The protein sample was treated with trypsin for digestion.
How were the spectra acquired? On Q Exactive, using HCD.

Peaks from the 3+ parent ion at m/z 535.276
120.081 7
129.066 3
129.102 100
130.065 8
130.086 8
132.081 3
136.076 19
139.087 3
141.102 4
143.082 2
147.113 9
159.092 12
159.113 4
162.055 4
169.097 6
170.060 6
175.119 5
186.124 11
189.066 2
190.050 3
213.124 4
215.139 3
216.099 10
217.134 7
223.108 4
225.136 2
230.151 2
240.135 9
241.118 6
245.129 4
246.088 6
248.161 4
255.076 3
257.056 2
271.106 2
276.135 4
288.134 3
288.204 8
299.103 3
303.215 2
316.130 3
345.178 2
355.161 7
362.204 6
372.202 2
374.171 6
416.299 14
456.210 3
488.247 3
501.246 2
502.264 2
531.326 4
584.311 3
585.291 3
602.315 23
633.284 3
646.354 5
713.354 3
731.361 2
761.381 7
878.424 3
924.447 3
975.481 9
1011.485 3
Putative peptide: GKWEKPFEPE[Methyl]NTK, fairly high
Mods: methylation on E10
Theoretical neutral mass: 1602.8042 Da
Matched intensity: 55%
Cleavages seen: 10 of 12
Order not fixed by the main ion series: G1-K2, P9-E10
Peaks accounted for:
imm(F) 120.081
y1-H2O 129.102
y1-NH3 130.086
y1 147.113
imm(W) 159.092
b2-NH3 169.097
b2 186.124
y2-H2O 230.151
y2 248.161
y3-NH3 345.178
PE[Methyl]N internal 355.161
y3 362.204
b3 372.202
PFE internal 374.171
PE[Methyl]NT internal 456.210
y8 2+ 488.247
b4 501.246
EKPF internal 502.264
y5-NH3 585.291
y5 602.315
y6-H2O 713.354
y6 731.361
y7 878.424
y8 975.481